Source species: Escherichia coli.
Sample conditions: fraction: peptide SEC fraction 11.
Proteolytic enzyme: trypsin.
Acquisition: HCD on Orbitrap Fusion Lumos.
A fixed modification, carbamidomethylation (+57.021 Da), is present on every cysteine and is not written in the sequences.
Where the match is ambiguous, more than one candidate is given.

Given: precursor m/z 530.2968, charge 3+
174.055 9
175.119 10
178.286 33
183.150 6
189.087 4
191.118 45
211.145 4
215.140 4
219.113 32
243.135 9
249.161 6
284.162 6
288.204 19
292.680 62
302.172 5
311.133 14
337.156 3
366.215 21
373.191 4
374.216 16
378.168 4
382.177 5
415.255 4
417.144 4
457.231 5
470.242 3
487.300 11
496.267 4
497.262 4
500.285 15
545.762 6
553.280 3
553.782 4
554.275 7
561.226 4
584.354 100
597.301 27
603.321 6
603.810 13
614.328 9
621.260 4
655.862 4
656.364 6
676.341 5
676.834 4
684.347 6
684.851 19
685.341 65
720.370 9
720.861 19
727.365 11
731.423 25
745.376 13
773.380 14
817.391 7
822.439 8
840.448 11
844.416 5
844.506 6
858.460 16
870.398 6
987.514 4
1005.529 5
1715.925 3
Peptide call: STLINDTLFPIAQR (very strong)
Formula: C71H117N19O22
Mass error: +4.1 ppm
Backbone bonds with an ion: 9 of 13
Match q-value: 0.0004
Source protein: UvrABC system protein A (uvrA, Q8X5U9)
Position in protein: 647-660
Taxon: Escherichia coli
Measured neutral mass: 1587.869 Da
Order not shown by the fragments: S1-T2, N5-T7, A12-Q13
Ion assignments:
mz,ion
175.119,y1+
189.087,b2+
284.162,b3-H2O+
292.680,y5++
302.172,b3+
366.215,y6++
374.216,y3+
415.255,b4+
487.300,y4+
584.354,y5+
727.365,b7-H2O+
731.423,y6+
745.376,b7+
840.448,b8-H2O+
844.506,y7+
858.460,b8+
987.514,b9-H2O+
1005.529,b9+